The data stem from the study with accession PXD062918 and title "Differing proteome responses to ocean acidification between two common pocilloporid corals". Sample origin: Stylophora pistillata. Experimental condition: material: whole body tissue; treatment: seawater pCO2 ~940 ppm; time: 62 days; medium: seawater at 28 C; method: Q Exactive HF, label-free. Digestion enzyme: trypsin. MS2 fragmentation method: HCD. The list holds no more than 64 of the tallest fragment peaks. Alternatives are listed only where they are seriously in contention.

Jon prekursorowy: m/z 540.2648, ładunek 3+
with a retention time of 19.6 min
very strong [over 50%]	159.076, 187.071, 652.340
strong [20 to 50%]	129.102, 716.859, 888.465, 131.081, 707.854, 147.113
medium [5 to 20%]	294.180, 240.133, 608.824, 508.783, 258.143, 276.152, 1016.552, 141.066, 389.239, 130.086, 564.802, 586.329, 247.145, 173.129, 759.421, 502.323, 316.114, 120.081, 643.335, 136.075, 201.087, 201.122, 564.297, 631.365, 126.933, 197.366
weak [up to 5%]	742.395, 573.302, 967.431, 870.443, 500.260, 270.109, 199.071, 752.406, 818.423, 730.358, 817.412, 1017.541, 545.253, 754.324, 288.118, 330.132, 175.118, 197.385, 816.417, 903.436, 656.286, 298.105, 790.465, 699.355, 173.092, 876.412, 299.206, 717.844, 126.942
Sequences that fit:
* DAESAEKEQELLEK [0.99]
Mods: none
Calculated monoisotopic mass: 1617.7734 Da
Precursor mass error: -0.5 ppm
Share of listed intensity explained: 72%
Backbone bonds with an ion: 12 of 13
Source protein: Tropomyosin beta chain (TPM2, A0A2B4T0D7)
Organism: Stylophora pistillata
Observed mass: 1617.773 Da
Order not fixed by the main ion series: D1-A2
Fragment annotation: 129.102 y1-H2O, 130.086 y1-NH3, 147.113 y1, 159.076 a2, 173.092 int. AE-CO, 187.071 b2, 201.087 int. AE, 258.143 y2-H2O, 276.152 y2, 288.118 a3, 298.105 b3-H2O, 316.114 b3, 389.239 y3, 502.323 y4, 508.783 y8++, 564.297 y9-H2O++, 564.802 y9-H2O++ iso1, 573.302 y9++, 608.824 y10++, 631.365 y5, 643.335 y11-H2O++, 652.340 y11++, 707.854 y12-H2O++, 716.859 y12++, 742.395 y6-NH3, 759.421 y6, 888.465 y7, 1016.552 y8